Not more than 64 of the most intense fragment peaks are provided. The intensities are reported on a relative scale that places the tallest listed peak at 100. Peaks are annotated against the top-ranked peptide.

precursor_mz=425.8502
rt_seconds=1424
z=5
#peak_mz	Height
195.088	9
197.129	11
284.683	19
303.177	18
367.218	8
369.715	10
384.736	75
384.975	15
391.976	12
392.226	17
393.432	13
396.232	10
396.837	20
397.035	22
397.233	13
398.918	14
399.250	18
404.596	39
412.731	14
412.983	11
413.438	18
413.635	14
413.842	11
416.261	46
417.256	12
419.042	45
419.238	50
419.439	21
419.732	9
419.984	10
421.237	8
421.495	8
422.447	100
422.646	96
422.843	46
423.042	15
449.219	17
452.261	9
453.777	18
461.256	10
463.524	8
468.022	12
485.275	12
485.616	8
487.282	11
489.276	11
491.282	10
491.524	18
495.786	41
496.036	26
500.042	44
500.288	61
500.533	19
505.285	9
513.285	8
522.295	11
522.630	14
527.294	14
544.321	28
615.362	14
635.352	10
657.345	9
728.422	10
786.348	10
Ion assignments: 303.177: y(2) +RQ, 416.261: y(3) +I, 544.321: y(4) +Q, 615.362: y(5) +A, 404.596: y(10)^3+, 635.352: b(10)^2+, 527.294: y(4)-NH3, 396.232: b(3)-H2O, 449.219: b(7)-NH3^2+, 422.447: prec-NH3^5+, 422.646: prec-NH3^5+ M+1, 422.843: prec-NH3^5+ M+2, 423.042: prec-NH3^5+ M+3
Best match: KERELEEARKKLAQIRQ, probability 0.90
Molecular formula: C90H161N31O28
Calculated mass: 2124.2127 Da
Error: +0.9 ppm
Cleavages seen: 6 of 16
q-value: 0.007
Order not fixed by the main ion series: K1-E7, A8-K10, K11-L12, R16-Q17

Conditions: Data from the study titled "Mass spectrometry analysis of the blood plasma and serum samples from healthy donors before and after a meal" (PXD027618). Sample: Homo sapiens. Conditions of this sample: material: blood serum; clinical group: healthy; extract: endogenous peptides (below 10 kDa ultrafiltrate, C18 desalted). Protease treatment was omitted before the peptides were measured. Note that the instrument was Q Exactive HF.